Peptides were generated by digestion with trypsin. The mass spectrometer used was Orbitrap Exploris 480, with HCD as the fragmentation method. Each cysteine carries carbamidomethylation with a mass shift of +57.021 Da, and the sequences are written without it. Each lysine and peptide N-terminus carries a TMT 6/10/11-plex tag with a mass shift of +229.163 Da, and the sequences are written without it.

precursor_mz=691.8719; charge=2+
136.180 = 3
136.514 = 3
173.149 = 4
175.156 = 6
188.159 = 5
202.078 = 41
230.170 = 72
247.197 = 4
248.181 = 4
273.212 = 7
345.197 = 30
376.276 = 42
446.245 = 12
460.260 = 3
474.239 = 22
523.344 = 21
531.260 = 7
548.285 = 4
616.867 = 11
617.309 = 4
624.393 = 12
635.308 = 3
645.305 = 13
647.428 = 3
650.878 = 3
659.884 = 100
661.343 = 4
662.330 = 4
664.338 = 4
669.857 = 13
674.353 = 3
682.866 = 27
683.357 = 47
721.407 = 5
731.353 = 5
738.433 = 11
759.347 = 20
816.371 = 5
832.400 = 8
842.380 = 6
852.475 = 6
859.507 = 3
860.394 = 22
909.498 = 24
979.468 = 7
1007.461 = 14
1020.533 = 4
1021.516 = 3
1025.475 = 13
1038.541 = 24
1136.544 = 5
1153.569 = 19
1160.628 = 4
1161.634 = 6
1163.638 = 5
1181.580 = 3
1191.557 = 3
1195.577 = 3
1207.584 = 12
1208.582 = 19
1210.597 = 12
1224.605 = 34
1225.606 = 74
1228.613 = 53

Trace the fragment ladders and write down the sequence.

The precursor at m/z 691.8719 with charge 2+ has a neutral mass of 1381.729 Da.

y series, reading in from the C-terminus, initial value water plus a proton (19.018):
y1 376.276: +357.258 = K(+229.16)
y2 523.344: +147.068 = F
y3 624.393: +101.049 = T
y4 738.433: +114.040 = N
y5 852.475: +114.042 = N
y6 909.498: +57.023 = G
y7 1038.541: +129.043 = E
Gap between the last y ion and the whole peptide (MH+): 344.20 = D with the terminal +229.16

In the b series, reading runs from the N-terminus and begins at a proton (1.007):
b1 345.197: +344.190 = D with the terminal +229.16
b2 474.239: +129.042 = E
b3 531.260: +57.021 = G
b4 645.305: +114.045 = N
b5 759.347: +114.042 = N
b6 860.394: +101.047 = T
b7 1007.461: +147.067 = F
From the last b ion to the whole peptide (MH+ - H2O): 357.26 = K(+229.16)

The peptide in the match is DEGNNTFK, at 1381.724 Da by calculation.

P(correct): 99%
Peak identities:
230.170: intact tag
345.197: b1
376.276: y1
446.245: a2
474.239: b2
523.344: y2
531.260: b3
617.309: a4
624.393: y3
645.305: b4
682.866: parent-H2O(2+)
683.357: parent-NH3(2+)
721.407: y4-NH3
731.353: a5
738.433: y4
759.347: b5
832.400: a6
842.380: b6-H2O
852.475: y5
860.394: b6
909.498: y6
979.468: a7
1007.461: b7
1020.533: y7-H2O
1021.516: y7-NH3
1038.541: y7